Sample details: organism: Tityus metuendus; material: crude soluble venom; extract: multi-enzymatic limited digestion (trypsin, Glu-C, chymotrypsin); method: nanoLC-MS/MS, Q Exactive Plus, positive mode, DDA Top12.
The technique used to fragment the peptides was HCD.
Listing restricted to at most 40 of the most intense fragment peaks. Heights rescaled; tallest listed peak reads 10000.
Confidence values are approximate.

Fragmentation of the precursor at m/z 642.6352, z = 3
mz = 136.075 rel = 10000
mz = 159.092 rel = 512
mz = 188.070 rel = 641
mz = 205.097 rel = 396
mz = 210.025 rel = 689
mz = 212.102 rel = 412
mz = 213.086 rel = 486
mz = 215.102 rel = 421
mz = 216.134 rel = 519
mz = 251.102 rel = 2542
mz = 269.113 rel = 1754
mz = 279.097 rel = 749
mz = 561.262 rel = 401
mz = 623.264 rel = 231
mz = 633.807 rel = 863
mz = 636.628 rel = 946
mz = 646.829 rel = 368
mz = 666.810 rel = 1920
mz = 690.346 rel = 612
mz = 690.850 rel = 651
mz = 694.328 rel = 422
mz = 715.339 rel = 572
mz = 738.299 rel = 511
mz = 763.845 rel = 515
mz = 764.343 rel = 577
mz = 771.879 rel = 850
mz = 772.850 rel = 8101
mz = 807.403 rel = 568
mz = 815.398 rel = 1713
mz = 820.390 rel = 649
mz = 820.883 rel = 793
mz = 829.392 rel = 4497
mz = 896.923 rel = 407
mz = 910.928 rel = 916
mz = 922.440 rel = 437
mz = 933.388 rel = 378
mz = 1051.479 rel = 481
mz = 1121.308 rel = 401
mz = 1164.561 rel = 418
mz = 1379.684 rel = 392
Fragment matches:
m/z 136.08: imm Y
m/z 772.85: b13^2
m/z 829.39: b14^2
m/z 251.10: a2
m/z 666.81: b11^2
m/z 269.11: y2
m/z 815.40: y14-H2O^2
m/z 636.63: prec-H2O^3
m/z 910.93: b15^2
m/z 771.88: y13-H2O^2
m/z 820.88: b14-NH3^2
m/z 279.10: b2
m/z 820.39: b14-H2O^2
m/z 764.34: b13-NH3^2
m/z 715.34: b12^2
m/z 216.13: internal SK
m/z 763.85: b13-H2O^2
m/z 738.30: b6
m/z 213.09: internal PD
m/z 212.10: internal PN
m/z 896.92: y15-H2O^2
m/z 561.26: b9^2
m/z 623.26: b5
Putative peptide: DYSKEDINRPNPDLYS
Confidence in the match: very high
Mods: none; Chemical formula: C83H124N22O31; Theoretical neutral mass: 1924.8803 Da; Precursor neutral mass: 1924.884 Da